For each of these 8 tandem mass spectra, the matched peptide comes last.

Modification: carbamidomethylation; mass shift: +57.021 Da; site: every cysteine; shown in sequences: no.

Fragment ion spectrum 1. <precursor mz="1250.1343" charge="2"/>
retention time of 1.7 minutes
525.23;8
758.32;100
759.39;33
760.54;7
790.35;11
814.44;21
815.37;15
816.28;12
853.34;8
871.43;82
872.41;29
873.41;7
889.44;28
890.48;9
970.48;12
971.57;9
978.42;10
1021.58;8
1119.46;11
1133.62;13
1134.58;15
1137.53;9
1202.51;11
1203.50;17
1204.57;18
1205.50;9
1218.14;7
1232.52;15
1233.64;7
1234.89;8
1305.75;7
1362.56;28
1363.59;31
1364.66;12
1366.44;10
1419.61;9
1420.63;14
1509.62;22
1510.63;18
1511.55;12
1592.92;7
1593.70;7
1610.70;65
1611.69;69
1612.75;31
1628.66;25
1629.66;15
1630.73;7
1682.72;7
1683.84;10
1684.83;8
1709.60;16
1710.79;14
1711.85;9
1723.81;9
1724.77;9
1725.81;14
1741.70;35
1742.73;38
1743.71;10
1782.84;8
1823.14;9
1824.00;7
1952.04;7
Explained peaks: 758.32 -> y7, 871.43 -> y8 +L, 970.48 -> y9 +V, 1133.62 -> y10 +Y, 1362.56 -> y12 +ND, 1509.62 -> y13 +F, 1610.70 -> y14 +T, 1952.04 -> y17 +ELV, 790.35 -> b7, 889.44 -> b8 +V, 1137.53 -> b10 +TF, 1366.44 -> b12 +ND, 1628.66 -> b14 +YV, 1741.70 -> b15 +L, 853.34 -> y8-H2O, 1593.70 -> y14-NH3, 1119.46 -> b10-H2O, 1723.81 -> b15-H2O, 759.39 -> y7+i, 872.41 -> y8+i, 890.48 -> b8+i, 971.57 -> y9+i, 1510.63 -> y13+i, 1611.69 -> y14+i, 1629.66 -> b14+i, 1742.73 -> b15+i
Call: YGLDVELVTFNDYVLPNEALSK 90%
PTMs: none
Theoretical neutral mass: 2498.2581 Da
Intensity explained: 61%
Residues whose order the peaks leave open: Y1-V5, E6-L7, N11-D12, P16-K22

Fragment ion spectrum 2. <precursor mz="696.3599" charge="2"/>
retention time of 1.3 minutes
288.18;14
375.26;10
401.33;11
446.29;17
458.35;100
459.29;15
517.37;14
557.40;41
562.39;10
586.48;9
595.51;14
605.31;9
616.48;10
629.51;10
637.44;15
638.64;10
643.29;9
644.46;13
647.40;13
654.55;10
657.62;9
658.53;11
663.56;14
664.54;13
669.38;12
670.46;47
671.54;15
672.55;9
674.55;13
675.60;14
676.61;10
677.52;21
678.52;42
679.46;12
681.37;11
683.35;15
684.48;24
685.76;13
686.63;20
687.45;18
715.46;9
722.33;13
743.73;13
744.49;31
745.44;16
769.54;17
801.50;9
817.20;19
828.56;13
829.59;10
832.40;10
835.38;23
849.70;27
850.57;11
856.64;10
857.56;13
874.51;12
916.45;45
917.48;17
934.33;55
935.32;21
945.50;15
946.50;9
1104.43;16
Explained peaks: 288.18 -> y2 +LR, 401.33 -> y3 +L, 458.35 -> y4 +G, 557.40 -> y5 +V, 670.46 -> y6 +L, 769.54 -> y7 +V, 595.51 -> y11(2+), 722.33 -> b7, 835.38 -> b8 +L, 934.33 -> b9 +V, 1104.43 -> b11 +GL, 916.45 -> y8 or b9-H2O, 459.29 -> y4+i, 671.54 -> y6+i, 935.32 -> b9+i
Call: DSGSEM[Oxidation]VLVGLLR 99%
PTMs: oxidation on M6
Theoretical neutral mass: 1390.7126 Da
Intensity explained: 40%
Residues whose order the peaks leave open: D1-S2, G3-M6, L12-R13

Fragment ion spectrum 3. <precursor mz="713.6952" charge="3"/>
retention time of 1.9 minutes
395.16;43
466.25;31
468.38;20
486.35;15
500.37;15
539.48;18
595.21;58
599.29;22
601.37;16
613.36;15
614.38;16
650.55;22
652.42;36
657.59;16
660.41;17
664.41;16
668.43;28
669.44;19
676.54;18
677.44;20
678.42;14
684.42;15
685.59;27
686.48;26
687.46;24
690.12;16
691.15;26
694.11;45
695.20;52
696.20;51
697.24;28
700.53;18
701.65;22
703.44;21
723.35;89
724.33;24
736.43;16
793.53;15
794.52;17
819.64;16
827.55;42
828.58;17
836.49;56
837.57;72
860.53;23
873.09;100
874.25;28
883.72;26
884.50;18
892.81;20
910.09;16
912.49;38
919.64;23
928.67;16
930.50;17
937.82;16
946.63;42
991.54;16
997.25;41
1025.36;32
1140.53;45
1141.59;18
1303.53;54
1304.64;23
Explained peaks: 395.16 -> y3 +FTK, 466.25 -> y4 +A, 595.21 -> y5 +E, 723.35 -> y6 +Q, 500.37 -> y8(2+) +YL, 614.38 -> y10(2+) +ID, 736.43 -> y12(2+) +DE, 892.81 -> y15(2+) +LAE, 928.67 -> y16(2+) +A, 468.38 -> b5, 539.48 -> b6 +A, 668.43 -> b7 +E, 912.49 -> b9 +DE, 1025.36 -> b10 +I, 1140.53 -> b11 +D, 1303.53 -> b12 +Y, 652.42 -> b12(2+), 837.57 -> b15(2+) +LQE, 873.09 -> b16(2+) +A, 946.63 -> b17(2+) +F, 997.25 -> b18(2+) +T, 836.49 -> y7 or y14(2+), 724.33 -> y6+i, 1141.59 -> b11+i, 1304.64 -> b12+i
Call: LGLALAEDEIDYLQEAFTK 99%
PTMs: none
Theoretical neutral mass: 2138.0783 Da
Intensity explained: 52%
Residues whose order the peaks leave open: L1-L3, D8-E9

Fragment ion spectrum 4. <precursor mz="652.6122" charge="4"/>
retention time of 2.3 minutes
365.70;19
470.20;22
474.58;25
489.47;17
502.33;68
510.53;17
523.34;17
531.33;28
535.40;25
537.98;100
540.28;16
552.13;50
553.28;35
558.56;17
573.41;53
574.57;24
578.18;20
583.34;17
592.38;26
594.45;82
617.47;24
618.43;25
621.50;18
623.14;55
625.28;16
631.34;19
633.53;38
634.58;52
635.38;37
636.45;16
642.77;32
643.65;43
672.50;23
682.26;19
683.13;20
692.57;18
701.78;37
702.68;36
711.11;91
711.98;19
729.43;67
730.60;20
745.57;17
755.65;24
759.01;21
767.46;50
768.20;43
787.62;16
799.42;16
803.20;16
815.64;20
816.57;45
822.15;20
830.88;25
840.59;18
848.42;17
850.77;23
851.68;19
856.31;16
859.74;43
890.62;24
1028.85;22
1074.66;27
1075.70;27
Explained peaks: 573.41 -> y5, 672.50 -> y6 +V, 729.43 -> y7 +G, 489.47 -> y9(2+) +FT, 711.11 -> y14(2+), 767.46 -> y15(2+) +I, 803.20 -> y16(2+) +A, 859.74 -> y17(2+) +L, 1028.85 -> y20(2+) +PLQ, 890.62 -> b9, 1074.66 -> b11 +LA, 623.14 -> b13(2+) +IG, 787.62 -> b16(2+) +AEE, 631.34 -> b7-H2O, 574.57 -> y5+i, 730.60 -> y7+i
Call: LGANPVPLQLAIGAEEGFTGVVDLVK 90%
PTMs: none
Theoretical neutral mass: 2606.4320 Da
Intensity explained: 29%
Residues whose order the peaks leave open: L1-V6, P7-Q9, A14-E16, F18-T19, V22-K26

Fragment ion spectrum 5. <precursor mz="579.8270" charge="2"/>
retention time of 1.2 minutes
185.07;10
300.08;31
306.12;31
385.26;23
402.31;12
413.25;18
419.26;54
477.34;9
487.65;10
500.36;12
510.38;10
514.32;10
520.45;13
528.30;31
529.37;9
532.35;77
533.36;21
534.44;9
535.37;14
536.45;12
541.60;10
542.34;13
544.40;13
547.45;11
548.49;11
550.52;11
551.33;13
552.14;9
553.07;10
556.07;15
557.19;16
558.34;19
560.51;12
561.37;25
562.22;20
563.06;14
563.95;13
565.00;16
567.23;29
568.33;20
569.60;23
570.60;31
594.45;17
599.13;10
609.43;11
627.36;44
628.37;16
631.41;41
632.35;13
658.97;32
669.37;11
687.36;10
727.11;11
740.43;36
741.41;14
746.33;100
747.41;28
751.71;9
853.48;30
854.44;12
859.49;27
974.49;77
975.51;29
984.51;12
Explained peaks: 306.12 -> y2 +MR, 419.26 -> y3 +L, 532.35 -> y4 +I, 631.41 -> y5 +V, 746.33 -> y6 +D, 859.49 -> y7 +L, 974.49 -> y8 +D, 185.07 -> b2 +LA, 300.08 -> b3 +D, 413.25 -> b4 +L, 528.30 -> b5 +D, 627.36 -> b6 +V, 740.43 -> b7 +I, 853.48 -> b8 +L, 984.51 -> b9 +M, 609.43 -> b6-H2O, 385.26 -> a4, 570.60 -> precursor-H2O(2+), 529.37 -> b5+i, 533.36 -> y4+i, 628.37 -> b6+i, 632.35 -> y5+i, 741.41 -> b7+i, 747.41 -> y6+i, 854.44 -> b8+i, 975.51 -> y8+i
Call: LADLDVILMR 99%
PTMs: none
Theoretical neutral mass: 1157.6478 Da
Intensity explained: 61%
Residues whose order the peaks leave open: L1-A2

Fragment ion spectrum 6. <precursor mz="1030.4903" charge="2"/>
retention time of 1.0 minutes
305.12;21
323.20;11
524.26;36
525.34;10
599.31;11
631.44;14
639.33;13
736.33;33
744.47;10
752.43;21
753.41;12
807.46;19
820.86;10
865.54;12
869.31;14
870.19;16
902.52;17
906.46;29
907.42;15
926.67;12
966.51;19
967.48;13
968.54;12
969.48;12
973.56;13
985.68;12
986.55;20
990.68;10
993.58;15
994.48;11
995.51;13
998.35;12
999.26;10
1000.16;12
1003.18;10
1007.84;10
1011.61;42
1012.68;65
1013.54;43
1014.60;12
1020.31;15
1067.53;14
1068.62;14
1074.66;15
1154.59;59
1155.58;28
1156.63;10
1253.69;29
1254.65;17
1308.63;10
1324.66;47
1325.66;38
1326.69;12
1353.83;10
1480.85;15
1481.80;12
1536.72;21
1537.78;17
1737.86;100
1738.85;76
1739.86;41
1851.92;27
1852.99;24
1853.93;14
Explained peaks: 524.26 -> y4, 639.33 -> y5 +D, 752.43 -> y6 +L, 865.54 -> y7 +I, 966.51 -> y8 +T, 1067.53 -> y9 +T, 1154.59 -> y10 +S, 1253.69 -> y11 +V, 1324.66 -> y12 +A, 1480.85 -> y14 +GV, 820.86 -> y15(2+) +C, 1737.86 -> y16 +P, 1851.92 -> y17 +N, 926.67 -> y17(2+), 323.20 -> b3 +HAN, 736.33 -> b7, 807.46 -> b8 +A, 906.46 -> b9 +V, 993.58 -> b10 +S, 1308.63 -> b13 +TTI, 1536.72 -> b15 +LD, 305.12 -> b3-H2O, 525.34 -> y4+i, 753.41 -> y6+i, 907.42 -> b9+i, 967.48 -> y8+i, 994.48 -> b10+i, 1155.58 -> y10+i, 1254.65 -> y11+i, 1325.66 -> y12+i, 1481.80 -> y14+i, 1537.78 -> b15+i, 1738.85 -> y16+i, 1852.99 -> y17+i
Call: HANPCGVAVSTTILDAYDR 99%
PTMs: only the fixed ones
Theoretical neutral mass: 2058.9793 Da
Intensity explained: 62%
Residues whose order the peaks leave open: H1-A2, G6-V7, A16-R19

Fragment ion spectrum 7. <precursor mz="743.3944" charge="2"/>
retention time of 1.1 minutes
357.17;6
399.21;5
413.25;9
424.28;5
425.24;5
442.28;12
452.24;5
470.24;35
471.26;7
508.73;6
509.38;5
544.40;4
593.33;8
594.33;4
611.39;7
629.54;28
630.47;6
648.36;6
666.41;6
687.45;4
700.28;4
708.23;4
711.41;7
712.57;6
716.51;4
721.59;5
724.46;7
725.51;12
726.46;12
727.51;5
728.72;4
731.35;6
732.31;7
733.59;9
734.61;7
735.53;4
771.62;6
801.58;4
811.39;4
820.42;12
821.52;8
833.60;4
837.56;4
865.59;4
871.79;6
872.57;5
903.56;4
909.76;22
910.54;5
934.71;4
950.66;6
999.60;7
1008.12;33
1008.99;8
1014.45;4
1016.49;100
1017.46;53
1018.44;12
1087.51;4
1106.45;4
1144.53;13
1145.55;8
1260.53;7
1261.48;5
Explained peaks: 820.42 -> y8, 1016.49 -> y10 +PV, 1087.51 -> y11 +A, 1144.53 -> y12 +G, 629.54 -> y13(2+) +L, 399.21 -> b4, 470.24 -> b5 +A, 666.41 -> b7 +PV, 452.24 -> b5-H2O, 442.28 -> a5, 471.26 -> b5+i, 821.52 -> y8+i, 1017.46 -> y10+i, 1145.55 -> y12+i
Call: DILGAPVGDTLTSAR 90%
PTMs: none
Theoretical neutral mass: 1484.7835 Da
Intensity explained: 47%
Residues whose order the peaks leave open: D1-I2, P6-V7, G8-R15

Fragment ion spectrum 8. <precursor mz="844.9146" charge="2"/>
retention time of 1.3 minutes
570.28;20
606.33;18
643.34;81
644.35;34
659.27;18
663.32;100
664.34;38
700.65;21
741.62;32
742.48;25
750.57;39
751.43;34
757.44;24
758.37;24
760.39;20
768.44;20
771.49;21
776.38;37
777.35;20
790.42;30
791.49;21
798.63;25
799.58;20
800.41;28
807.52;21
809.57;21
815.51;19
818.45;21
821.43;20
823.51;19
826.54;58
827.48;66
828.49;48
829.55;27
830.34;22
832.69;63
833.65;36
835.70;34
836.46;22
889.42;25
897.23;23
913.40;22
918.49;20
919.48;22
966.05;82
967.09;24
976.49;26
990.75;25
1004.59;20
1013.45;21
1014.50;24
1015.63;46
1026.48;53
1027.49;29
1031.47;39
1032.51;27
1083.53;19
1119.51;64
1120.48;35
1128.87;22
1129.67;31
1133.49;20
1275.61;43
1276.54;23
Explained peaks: 606.33 -> y6, 663.32 -> y7 +G, 776.38 -> y8 +L, 889.42 -> y9 +L, 1004.59 -> y10 +D, 1119.51 -> y11 +D, 1275.61 -> y13 +GV, 809.57 -> y17(2+), 570.28 -> b7, 800.41 -> b9 +DD, 913.40 -> b10 +L, 1026.48 -> b11 +L, 1083.53 -> b12 +G, 835.70 -> precursor-H2O(2+), 664.34 -> y7+i, 777.35 -> y8+i, 1027.49 -> b11+i, 1120.48 -> y11+i, 1276.54 -> y13+i
Call: AAAAEGVDDLLGDLSSGK 90%
PTMs: none
Theoretical neutral mass: 1687.8265 Da
Intensity explained: 32%
Residues whose order the peaks leave open: A2-E5, G6-V7, D13-K18

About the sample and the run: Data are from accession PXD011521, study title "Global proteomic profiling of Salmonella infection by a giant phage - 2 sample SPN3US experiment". Digestion was done with trypsin. MS instrument: LTQ Orbitrap Velos. Fragments were measured at unit resolution, so match them within 0.5 m/z.